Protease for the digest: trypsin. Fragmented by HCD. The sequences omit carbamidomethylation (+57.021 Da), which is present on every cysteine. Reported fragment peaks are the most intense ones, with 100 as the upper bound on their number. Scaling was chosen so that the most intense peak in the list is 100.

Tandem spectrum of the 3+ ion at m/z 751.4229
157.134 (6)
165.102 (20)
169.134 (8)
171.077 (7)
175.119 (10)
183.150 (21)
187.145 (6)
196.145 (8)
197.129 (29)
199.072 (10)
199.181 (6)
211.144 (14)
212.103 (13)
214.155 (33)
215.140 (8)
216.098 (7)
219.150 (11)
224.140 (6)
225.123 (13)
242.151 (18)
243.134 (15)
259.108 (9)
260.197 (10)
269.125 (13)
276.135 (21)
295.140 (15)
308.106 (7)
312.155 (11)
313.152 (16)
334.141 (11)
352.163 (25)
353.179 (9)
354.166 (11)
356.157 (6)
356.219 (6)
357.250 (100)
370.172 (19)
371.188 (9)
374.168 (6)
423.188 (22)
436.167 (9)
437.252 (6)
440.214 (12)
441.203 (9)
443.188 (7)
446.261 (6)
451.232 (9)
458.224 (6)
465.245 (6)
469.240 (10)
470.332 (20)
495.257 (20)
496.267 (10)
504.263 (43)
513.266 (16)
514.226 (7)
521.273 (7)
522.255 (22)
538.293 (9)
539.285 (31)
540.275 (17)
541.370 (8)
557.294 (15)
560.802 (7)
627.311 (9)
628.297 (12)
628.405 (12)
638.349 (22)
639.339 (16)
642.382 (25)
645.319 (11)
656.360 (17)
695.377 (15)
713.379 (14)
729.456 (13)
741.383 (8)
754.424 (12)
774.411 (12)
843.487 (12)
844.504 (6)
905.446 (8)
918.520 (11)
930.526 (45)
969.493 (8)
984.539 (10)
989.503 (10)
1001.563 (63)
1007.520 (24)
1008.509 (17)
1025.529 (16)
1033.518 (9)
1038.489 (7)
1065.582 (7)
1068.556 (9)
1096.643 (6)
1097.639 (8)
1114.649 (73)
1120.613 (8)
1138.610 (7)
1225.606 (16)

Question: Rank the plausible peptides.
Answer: QIESVVGPNTIIASNTSALPIK, 99%

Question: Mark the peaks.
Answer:
183.150: LP-CO internal
187.145: TI-CO internal
197.129: TI-H2O internal
211.144: LP internal
212.103: PN internal
214.155: a2
215.140: TI internal
216.098: NT internal
224.140: b2-H2O
225.123: b2-NH3
242.151: b2
243.134: IE internal
260.197: y2
269.125: GPN internal
295.140: PNT-H2O internal
313.152: PNT internal
353.179: b3-H2O
354.166: b3-NH3
356.219: y7-H2O++
357.250: y3
370.172: GPNT internal
371.188: b3
374.168: ASNT internal
440.214: b4-H2O
441.203: b4-NH3
458.224: b4
470.332: y4
539.285: b5-H2O
540.275: b5-NH3
541.370: y5
557.294: b5
628.405: y6
638.349: b6-H2O
639.339: b6-NH3
656.360: b6
695.377: b7-H2O
713.379: b7
729.456: y7
843.487: y8
930.526: y9
984.539: y10-NH3
1001.563: y10
1007.520: b10-H2O
1008.509: b10-NH3
1025.529: b10
1096.643: y11-H2O
1114.649: y11
1120.613: b11-H2O
1138.610: b11

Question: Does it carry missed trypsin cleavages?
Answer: Zero.